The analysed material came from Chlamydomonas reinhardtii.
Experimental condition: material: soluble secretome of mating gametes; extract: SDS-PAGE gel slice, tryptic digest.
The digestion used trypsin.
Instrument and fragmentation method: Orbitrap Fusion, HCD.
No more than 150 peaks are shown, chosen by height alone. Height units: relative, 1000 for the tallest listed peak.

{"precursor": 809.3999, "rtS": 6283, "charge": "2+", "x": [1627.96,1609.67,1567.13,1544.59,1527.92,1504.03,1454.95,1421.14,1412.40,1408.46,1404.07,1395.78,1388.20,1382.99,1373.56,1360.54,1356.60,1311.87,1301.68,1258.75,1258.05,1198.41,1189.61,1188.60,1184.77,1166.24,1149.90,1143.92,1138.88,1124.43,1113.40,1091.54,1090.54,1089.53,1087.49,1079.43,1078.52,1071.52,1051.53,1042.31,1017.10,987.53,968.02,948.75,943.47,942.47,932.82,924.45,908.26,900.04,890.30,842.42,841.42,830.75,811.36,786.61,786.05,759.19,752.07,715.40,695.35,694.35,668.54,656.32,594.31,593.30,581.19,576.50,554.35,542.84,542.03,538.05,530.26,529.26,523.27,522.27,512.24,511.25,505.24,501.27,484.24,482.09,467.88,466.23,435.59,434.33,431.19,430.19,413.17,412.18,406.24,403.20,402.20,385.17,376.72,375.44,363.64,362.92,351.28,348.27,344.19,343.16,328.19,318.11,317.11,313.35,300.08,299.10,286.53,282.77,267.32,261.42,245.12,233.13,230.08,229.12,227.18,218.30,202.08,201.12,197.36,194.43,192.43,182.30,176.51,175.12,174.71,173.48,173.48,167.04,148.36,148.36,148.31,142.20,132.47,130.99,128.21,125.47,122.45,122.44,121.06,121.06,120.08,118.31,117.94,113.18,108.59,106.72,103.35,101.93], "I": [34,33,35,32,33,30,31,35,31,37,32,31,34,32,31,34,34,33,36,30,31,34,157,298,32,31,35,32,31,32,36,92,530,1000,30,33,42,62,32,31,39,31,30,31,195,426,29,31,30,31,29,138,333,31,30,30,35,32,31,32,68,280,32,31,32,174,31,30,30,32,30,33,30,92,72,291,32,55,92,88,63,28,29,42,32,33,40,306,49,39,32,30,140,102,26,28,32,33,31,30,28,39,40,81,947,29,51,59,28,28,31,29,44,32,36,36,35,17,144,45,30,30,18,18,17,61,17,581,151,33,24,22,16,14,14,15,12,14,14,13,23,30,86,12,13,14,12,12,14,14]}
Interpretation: SNDLVFTFTAPYSR - 0.99
Modifications: none | Molecular formula: C74H108N18O23 | Calculated mass: 1616.7835 Da | Explained intensity: 65% | Measured neutral mass: 1616.785 Da | Residues the ladder does not order: S1-N2, P11-S13
Fragment assignments: 1089.53 y9, 317.11 b3, 1090.54 y9 M+1, 942.47 y8, 841.42 y7, 430.19 b4, 1188.60 y10, 522.27 y4, 694.35 y6, 943.47 y8 M+1, 593.30 y5, 1189.61 y10 M+1, 202.08 b2, 402.20 a4, 842.42 y7 M+1, 505.24 y4-17, 529.26 b5, 1091.54 y9 M+2, 501.27 a5, 120.08 imm. F, 318.11 b3 M+1, 523.27 y4 M+1, 695.35 y6 M+1, 1071.52 y9-18, 175.12 y1, 299.10 b3-18, 511.25 b5-18, 300.08 b3-17, 413.17 b4-17, 201.12 internal DL-28, 245.12 y2-17, 1078.52 b10-18, 328.19 internal DLV, 431.19 b4 M+1, 412.18 b4-18, 343.16 internal NDL, 1301.68 y11, 229.12 internal DL, 230.08 internal ND, 594.31 y5 M+1, 512.24 b5-17, 924.45 b8, 403.20 a4 M+1, 530.26 b5 M+1